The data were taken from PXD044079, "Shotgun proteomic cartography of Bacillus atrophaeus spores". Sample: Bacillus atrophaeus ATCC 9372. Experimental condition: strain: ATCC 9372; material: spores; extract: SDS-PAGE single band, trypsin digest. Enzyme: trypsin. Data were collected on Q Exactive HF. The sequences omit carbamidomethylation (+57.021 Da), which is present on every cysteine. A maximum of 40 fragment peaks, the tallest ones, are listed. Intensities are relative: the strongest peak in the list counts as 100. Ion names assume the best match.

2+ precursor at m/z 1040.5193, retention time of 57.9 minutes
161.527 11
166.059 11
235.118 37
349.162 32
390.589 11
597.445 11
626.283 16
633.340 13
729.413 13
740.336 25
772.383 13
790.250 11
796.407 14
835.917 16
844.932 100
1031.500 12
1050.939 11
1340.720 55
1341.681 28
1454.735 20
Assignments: y6 729.413; y13 1454.735; y14²⁺ 796.407; y15²⁺ 844.932; b6 740.336; int PH 235.118; int PHN 349.162
Potential peptides:
- YIDPHNPDQLASPEKLDK (very likely, 90%)
PTMs: none | Molecular formula: C92H142N24O31 | Intensity explained: 52% | Bond coverage: 5 of 17 | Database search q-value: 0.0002 | Neutral mass: 2079.024 Da | Order not fixed by the main ion series: Y1-D3, P7-S12, P13-K18